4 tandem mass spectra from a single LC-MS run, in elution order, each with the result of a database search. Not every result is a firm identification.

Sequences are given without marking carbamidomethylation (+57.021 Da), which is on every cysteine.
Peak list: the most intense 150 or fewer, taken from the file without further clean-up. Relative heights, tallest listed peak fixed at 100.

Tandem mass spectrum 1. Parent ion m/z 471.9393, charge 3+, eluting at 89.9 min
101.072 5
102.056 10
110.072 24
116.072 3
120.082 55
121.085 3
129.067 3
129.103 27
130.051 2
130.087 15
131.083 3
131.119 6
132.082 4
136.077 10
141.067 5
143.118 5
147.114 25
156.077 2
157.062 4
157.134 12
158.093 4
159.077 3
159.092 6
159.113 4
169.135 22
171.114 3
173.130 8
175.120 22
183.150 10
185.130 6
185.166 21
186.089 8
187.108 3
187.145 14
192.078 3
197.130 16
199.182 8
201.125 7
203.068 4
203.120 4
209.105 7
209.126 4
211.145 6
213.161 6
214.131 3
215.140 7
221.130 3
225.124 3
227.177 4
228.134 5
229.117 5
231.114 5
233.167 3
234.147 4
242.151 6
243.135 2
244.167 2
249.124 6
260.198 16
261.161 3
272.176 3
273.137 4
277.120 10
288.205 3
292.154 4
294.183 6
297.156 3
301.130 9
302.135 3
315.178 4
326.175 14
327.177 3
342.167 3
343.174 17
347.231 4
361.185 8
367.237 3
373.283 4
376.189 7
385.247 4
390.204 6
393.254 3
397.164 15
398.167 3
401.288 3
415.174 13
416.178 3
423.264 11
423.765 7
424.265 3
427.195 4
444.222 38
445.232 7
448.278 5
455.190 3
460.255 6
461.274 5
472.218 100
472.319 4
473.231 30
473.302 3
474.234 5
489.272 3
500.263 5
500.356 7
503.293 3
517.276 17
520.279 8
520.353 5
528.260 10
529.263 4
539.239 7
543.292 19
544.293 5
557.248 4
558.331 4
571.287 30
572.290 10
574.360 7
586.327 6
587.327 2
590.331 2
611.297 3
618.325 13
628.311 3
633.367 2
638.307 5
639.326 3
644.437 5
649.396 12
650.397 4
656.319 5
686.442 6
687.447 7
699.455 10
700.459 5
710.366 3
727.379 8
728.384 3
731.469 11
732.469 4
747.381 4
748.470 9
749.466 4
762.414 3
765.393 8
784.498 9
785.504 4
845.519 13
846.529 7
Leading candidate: HYNLTPILNSIK selected as M+1 (confidence 99%)
Monoisotopic mass: 1411.7823 Da | Bond coverage: 10 of 11 | Observed mass: 1412.796 Da (M+1 peak)
Peak annotations:
- y1, 147.114
- y2, 260.198
- y3, 347.231
- y4, 461.274
- y5, 574.360
- y6, 687.447
- y7, 784.498
- b2, 301.130
- b3, 415.174
- b4, 528.260
- y1-18, 129.103
- y1-17, 130.087
- b3-18, 397.164
- b5-18, 611.297
- a2, 273.137
- a4, 500.263
- immonium H, 110.072
- immonium Y, 136.077
- b2 13C, 302.135
- b3-18 13C, 398.167
- b3 13C, 416.178
- b4 13C, 529.263
- y7 13C, 785.504

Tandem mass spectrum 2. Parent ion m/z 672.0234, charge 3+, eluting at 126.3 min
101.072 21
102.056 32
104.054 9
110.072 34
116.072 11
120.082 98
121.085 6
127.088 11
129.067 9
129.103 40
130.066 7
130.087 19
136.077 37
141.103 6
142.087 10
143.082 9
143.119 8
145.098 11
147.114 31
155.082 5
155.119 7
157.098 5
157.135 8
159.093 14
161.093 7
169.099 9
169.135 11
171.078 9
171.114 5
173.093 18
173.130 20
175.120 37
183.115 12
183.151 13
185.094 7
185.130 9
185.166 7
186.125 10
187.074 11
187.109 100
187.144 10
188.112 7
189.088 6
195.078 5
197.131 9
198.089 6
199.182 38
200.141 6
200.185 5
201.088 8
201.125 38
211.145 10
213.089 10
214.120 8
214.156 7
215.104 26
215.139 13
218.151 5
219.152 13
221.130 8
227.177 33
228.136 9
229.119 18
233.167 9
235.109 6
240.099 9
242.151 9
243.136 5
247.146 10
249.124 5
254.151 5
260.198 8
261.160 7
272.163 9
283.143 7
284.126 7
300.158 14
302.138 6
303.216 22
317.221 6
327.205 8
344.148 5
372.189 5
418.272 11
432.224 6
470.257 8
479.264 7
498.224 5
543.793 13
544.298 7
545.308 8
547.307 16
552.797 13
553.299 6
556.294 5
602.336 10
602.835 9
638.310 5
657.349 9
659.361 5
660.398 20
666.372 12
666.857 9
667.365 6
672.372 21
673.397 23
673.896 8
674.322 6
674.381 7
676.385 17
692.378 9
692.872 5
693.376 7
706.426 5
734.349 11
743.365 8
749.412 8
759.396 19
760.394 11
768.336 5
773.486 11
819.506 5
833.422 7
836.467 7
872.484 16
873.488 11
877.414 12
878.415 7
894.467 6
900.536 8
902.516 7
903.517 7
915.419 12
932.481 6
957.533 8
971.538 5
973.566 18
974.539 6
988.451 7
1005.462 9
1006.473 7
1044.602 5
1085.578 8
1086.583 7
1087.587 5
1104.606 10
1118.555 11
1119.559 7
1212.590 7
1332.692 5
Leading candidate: DVETALADLNVIGFHDKR selected as M+1 (confidence 75%)
Observed mass: 2013.048 Da (M+1 peak)
Peak annotations:
- y1, 175.120
- y2, 303.216
- y6, 759.396
- y7, 872.484
- y8, 971.538
- y9, 1085.578
- y11(2+), 657.349
- y13(2+), 749.412
- b2, 215.104
- b3, 344.148
- b5-18, 498.224
- a2, 187.109
- int. ETA-18, 284.126
- int. LAD, 300.158
- int. ETA, 302.138
- int. LNV, 327.205
- immonium E, 102.056
- immonium H, 110.072
- immonium F, 120.082
- immonium F 13C, 121.085
- a2 13C, 188.112
- y6 13C, 760.394
- y7 13C, 873.488
- y9 13C, 1086.583
- y9 13C2, 1087.587

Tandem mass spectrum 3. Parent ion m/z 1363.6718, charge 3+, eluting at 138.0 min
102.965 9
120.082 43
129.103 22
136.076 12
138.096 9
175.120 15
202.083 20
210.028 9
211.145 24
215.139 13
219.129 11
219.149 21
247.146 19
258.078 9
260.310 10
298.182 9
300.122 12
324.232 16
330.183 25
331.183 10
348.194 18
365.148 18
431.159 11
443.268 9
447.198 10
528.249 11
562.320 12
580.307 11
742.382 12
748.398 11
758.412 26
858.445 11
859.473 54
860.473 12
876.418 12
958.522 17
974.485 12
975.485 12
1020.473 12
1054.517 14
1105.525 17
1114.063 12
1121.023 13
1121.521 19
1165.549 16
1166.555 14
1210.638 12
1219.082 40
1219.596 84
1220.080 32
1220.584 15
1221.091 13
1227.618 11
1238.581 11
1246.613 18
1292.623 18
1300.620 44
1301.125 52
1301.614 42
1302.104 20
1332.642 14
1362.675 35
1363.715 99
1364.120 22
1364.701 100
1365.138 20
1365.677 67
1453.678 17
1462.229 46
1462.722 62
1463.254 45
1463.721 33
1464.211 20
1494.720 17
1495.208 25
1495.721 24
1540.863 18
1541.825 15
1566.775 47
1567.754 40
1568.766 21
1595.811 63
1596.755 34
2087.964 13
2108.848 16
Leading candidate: FVTLTSESDGQPLIYPVSNNDIMPHNLMDTGPSLQTR selected as M+1 (confidence 90%)
Monoisotopic mass: 4086.9667 Da | Bond coverage: 15 of 36 | Observed mass: 4087.994 Da (M+1 peak)
Peak annotations:
- y1, 175.120
- y7, 758.412
- y8, 859.473
- y9, 974.485
- y10, 1105.525
- y12, 1332.642
- y14, 1566.775
- y18(2+), 1020.473
- y20(2+), 1121.023
- y22(2+), 1219.082
- y23(2+), 1300.620
- y26(2+), 1462.229
- b2, 247.146
- b3, 348.194
- b5, 562.320
- b11, 1165.549
- b3-18, 330.183
- b4-18, 443.268
- a2, 219.149
- immonium F, 120.082
- immonium Y, 136.076
- b3-18 13C, 331.183
- y8 13C, 860.473
- y9 13C, 975.485
- y20(2+) 13C, 1121.521
- b11 13C, 1166.555
- y23(2+) 13C, 1301.125
- y26(2+) 13C, 1462.722

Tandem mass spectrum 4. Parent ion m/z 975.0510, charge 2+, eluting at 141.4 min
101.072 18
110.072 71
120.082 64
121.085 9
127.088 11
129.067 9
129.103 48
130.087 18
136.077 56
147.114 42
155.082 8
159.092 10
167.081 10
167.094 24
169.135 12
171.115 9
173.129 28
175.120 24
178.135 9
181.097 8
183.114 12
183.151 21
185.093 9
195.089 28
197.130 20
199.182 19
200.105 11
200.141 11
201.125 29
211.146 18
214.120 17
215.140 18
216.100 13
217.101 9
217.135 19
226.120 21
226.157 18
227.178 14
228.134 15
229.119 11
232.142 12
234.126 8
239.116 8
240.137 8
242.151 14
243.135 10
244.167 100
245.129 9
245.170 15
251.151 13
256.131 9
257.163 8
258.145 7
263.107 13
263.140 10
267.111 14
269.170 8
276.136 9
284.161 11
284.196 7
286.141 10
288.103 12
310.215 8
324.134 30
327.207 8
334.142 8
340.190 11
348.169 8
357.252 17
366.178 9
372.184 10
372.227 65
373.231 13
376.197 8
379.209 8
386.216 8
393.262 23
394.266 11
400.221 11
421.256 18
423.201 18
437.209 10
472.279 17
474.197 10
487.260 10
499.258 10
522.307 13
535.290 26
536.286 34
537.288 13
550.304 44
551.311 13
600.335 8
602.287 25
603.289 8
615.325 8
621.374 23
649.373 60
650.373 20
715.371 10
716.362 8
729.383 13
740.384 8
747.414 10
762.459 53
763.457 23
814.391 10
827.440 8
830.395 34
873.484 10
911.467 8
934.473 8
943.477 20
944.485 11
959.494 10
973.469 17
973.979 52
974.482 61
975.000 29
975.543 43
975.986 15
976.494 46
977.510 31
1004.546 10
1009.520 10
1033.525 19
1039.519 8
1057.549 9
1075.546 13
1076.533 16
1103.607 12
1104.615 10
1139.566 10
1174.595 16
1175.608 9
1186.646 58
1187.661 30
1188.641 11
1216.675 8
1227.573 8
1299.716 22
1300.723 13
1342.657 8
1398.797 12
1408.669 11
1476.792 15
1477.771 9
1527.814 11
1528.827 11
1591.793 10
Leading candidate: LLGHEVLPIEFDIDLPK selected as M+1 (confidence 99%)
Monoisotopic mass: 1947.0717 Da | Bond coverage: 10 of 16 | Observed mass: 1948.087 Da (M+1 peak)
Peak annotations:
- y1, 147.114
- y2, 244.167
- y3, 357.252
- y4, 472.279
- y10, 1186.646
- y11, 1299.716
- y12, 1398.797
- b2, 227.178
- b3, 284.196
- b4, 421.256
- b5, 550.304
- b6, 649.373
- b7, 762.459
- y1-18, 129.103
- y1-17, 130.087
- y2-18, 226.157
- y8-17, 959.494
- y9-18(2+), 536.286
- a2, 199.182
- a4, 393.262
- a5, 522.307
- a6, 621.374
- int. VLP, 310.215
- int. GHE, 324.134
- int. PIE, 340.190
- int. HEV-18, 348.169
- int. HEV, 366.178
- int. GHEV, 423.201
- int. PIEF, 487.260
- int. PIEFD, 602.287
- int. PIEFDI, 715.371
- immonium H, 110.072
- immonium F, 120.082
- immonium F 13C, 121.085
- y2 13C, 245.170
- a4 13C, 394.266
- b5 13C, 551.311
- int. PIEFD 13C, 603.289
- b6 13C, 650.373
- b7 13C, 763.457
- y11 13C, 1300.723

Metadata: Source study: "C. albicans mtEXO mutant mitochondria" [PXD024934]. Sample from Candida albicans. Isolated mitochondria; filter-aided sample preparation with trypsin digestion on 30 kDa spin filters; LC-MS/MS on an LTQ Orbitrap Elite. Experimental condition: material: isolated mitochondria; extract: FASP trypsin digest. Protease: trypsin. MS/MS on LTQ Orbitrap Elite, fragmentation by HCD.